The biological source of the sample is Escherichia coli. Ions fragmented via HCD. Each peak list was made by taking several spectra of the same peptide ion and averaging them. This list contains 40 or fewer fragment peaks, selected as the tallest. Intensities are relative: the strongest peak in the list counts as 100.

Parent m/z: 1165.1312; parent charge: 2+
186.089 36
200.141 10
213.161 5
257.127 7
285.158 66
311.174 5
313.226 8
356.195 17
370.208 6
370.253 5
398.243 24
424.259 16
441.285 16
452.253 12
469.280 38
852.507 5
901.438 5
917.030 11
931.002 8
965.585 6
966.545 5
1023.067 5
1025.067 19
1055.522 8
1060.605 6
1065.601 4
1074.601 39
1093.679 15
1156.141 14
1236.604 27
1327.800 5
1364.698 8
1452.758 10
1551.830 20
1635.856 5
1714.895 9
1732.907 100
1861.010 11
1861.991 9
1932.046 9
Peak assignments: {"y7": 901.44, "y10": 1236.60, "y11": 1364.70, "y14": 1635.86, "y15": 1732.91, "y16": 1861.01, "y16²⁺": 931.00, "y17": 1932.05, "y18²⁺": 1023.07, "b2": 186.09, "b3": 285.16, "b4": 398.24, "b5": 469.28, "b9": 852.51, "b10": 965.59, "b11": 1093.68, "b13": 1327.80, "b17²⁺": 917.03, "b19²⁺": 1025.07, "b20²⁺": 1074.60, "y15-H2O": 1714.90, "b5-NH3": 452.25, "b20-H2O²⁺": 1065.60, "a4": 370.25, "a5": 441.29, "p-H2O²⁺": 1156.14, "internal AK": 200.14, "internal VL": 213.16, "internal LAK": 313.23, "y16 iso1": 1861.99}
Potential peptides:
  GQVLAKPGTIKPHTKFESEVY	99%
Share of listed intensity explained: 84%; Bond coverage: 14 of 20; Order taken from the database: G1-Q2, G8-T9, P12-H13, K15-E17, S18-E19